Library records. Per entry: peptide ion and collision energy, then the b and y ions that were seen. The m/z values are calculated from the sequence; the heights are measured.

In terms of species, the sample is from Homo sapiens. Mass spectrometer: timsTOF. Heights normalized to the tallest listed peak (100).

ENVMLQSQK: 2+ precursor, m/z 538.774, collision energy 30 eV
[
> 490.262 ... 100 "y4"
> 734.387 ... 97 "y6"
> 603.346 ... 88 "y5"
> 362.203 ... 50 "y3"
> 275.171 ... 48 "y2"
> 833.455 ... 48 "y7"
> 343.161 ... 33 "b3"
> 802.376 ... 28 "b7"
> 244.093 ... 28 "b2"
> 587.286 ... 27 "b5"
> 947.498 ... 22 "y8"
> 930.435 ... 18 "b8"
> 474.202 ... 16 "b4"
]

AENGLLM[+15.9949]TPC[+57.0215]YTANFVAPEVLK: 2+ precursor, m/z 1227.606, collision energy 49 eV
[
> 585.361 ... 100 "y5"
> 745.355 ... 98 "b7"
> 846.403 ... 88 "b8"
> 755.466 ... 68 "y7"
> 1087.615 ... 51 "y10"
> 485.235 ... 49 "b5"
]

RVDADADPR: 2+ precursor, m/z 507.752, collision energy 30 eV
[
> 743.332 ... 100 "b7"
> 272.172 ... 81 "y2"
> 557.268 ... 13 "b5"
> 256.177 ... 10 "b2"
> 458.236 ... 8 "y4"
> 442.241 ... 7 "b4"
> 858.395 ... 6 "y8"
> 371.204 ... 5 "b3"
> 628.305 ... 5 "b6"
> 644.300 ... 2 "y6"
> 759.327 ... 2 "y7"
]

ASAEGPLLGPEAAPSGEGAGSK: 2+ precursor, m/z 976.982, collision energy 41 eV
[
> 1214.565 ... 100 "y14"
> 416.178 ... 94 "b5"
> 789.374 ... 89 "y9"
> 739.398 ... 84 "b8"
> 860.411 ... 72 "y10"
> 419.225 ... 62 "y5"
> 931.448 ... 62 "y11"
> 796.420 ... 54 "b9"
> 1093.552 ... 52 "b12"
> 1157.543 ... 50 "y13"
> 626.314 ... 40 "b7"
> 1164.589 ... 40 "b13"
> 605.289 ... 38 "y7"
]

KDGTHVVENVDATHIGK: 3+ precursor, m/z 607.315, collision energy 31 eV
[
> 741.389 ... 100 "y7"
> 490.743 ... 85 "b9^2"
> 539.257 ... 63 "b5"
> 626.362 ... 49 "y6"
> 638.326 ... 49 "b6"
> 433.722 ... 43 "b8^2"
> 597.791 ... 34 "b11^2"
> 540.278 ... 31 "b10^2"
> 954.500 ... 30 "y9"
> 1182.611 ... 21 "y11"
> 980.480 ... 20 "b9"
> 420.732 ... 20 "y8^2"
> 846.421 ... 19 "y16^2"
> 1083.543 ... 19 "y10"
> 591.809 ... 19 "y11^2"
> 683.833 ... 18 "b13^2"
> 319.666 ... 18 "b6^2"
> 737.394 ... 17 "b7"
> 317.218 ... 16 "y3"
> 454.277 ... 16 "y4"
> 840.457 ... 16 "y8"
> 270.132 ... 14 "b5^2"
> 555.325 ... 14 "y5"
> 477.754 ... 14 "y9^2"
> 709.873 ... 13 "y13^2"
> 837.416 ... 12 "b16^2"
> 633.310 ... 12 "b12^2"
> 278.166 ... 11 "y5^2"
> 313.685 ... 11 "y6^2"
> 752.363 ... 11 "b14^2"
> 808.905 ... 10 "b15^2"
> 866.437 ... 10 "b8"
> 369.201 ... 10 "b7^2"
> 371.198 ... 10 "y7^2"
> 542.275 ... 8 "y10^2"
> 1079.548 ... 8 "b10"
> 788.908 ... 7 "y15^2"
> 641.344 ... 7 "y12^2"
> 244.129 ... 7 "b2"
> 204.134 ... 7 "y2"
> 1194.575 ... 5 "b11"
> 760.397 ... 5 "y14^2"
> 402.198 ... 4 "b4"
> 1503.719 ... 4 "b14"
> 1281.680 ... 3 "y12"
> 1265.612 ... 3 "b12"
> 1366.660 ... 3 "b13"
]

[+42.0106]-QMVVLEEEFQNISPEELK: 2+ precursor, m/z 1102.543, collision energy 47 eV
[
> 615.335 ... 100 "y5"
> 500.254 ... 54 "b4"
> 929.494 ... 46 "y8"
> 702.367 ... 43 "y6"
> 1589.752 ... 40 "b13"
> 815.451 ... 37 "y7"
> 302.117 ... 36 "b2"
> 1462.706 ... 33 "y12"
> 871.423 ... 31 "b7"
> 260.197 ... 30 "y2"
> 742.380 ... 29 "b6"
> 613.338 ... 25 "b5"
> 1000.466 ... 25 "b8"
> 401.185 ... 24 "b3"
> 1057.552 ... 24 "y9"
> 1502.720 ... 20 "b12"
> 1147.534 ... 16 "b9"
> 1275.593 ... 15 "b10"
> 1591.749 ... 15 "y13"
> 1204.621 ... 12 "y10"
]